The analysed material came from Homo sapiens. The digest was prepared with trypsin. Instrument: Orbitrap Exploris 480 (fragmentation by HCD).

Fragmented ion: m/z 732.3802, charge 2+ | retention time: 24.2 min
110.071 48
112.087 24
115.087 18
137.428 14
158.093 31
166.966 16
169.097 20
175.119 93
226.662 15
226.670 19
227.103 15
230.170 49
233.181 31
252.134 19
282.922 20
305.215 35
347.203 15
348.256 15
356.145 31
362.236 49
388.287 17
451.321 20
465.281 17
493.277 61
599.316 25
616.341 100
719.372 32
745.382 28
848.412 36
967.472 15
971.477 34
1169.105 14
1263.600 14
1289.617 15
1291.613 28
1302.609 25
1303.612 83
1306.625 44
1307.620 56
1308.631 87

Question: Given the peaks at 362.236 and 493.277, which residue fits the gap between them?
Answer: The observed gap, 131.041, agrees with the residue mass of methionine (M), 131.040.

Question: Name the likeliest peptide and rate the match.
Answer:
#1 [TMTpro]-GMPEEPATTAR (0.99)

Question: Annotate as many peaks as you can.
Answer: R-NH3 immonium 112.087; y1-NH3 158.093; int. PA 169.097; y1 175.119; int. PE 227.103; intact tag 305.215; y3 347.203; int. PEE 356.145; b1 362.236; a2 465.281; b2 493.277; y6-NH3 599.316; y6 616.341; b4 719.372; y7 745.382; b5 848.412; y9 971.477

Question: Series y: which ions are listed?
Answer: y1, y3, y6, y7 and y9.

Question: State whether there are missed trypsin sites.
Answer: No missed cleavages.